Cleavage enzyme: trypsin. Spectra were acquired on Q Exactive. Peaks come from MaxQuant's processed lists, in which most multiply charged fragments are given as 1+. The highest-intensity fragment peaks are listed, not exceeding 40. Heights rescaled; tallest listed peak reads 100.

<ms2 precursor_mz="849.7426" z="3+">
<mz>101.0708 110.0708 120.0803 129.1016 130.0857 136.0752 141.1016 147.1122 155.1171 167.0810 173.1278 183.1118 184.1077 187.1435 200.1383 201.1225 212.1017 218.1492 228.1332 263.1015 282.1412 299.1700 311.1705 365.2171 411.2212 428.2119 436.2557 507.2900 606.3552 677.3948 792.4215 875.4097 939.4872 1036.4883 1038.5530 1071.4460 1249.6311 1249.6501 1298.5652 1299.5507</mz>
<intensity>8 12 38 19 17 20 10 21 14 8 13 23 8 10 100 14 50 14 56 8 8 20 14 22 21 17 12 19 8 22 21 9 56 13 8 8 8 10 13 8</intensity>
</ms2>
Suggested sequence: NLAEIMSHADTDPNVFDAVAAFAK
Chance of being right: 99%
Formula: C112H171N29O37S | Calculated mass: 2546.2111 Da | Precursor mass error: -2.0 ppm | Explained intensity: 81% | Bond coverage: 14 of 23 | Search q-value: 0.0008 | Residues whose order the peaks leave open: N1-L2, I5-D12, P13-N14
Interpreted peaks:
ion	m/z
imm. H	110.07
imm. F	120.08
y1-H2O	129.10
y1-NH3	130.09
y1	147.11
y3(2+)	183.11
PN-CO internal	184.11
a2	200.14
y2-NH3	201.12
PN internal	212.10
y2	218.15
b2	228.13
FD internal	263.10
b3-NH3	282.14
b3	299.17
PNV internal	311.17
y3	365.22
b4	428.21
y4	436.26
y5	507.29
y6	606.36
y7	677.39
y8	792.42
y9	939.49
y10	1038.55
y12	1249.65
b12	1298.57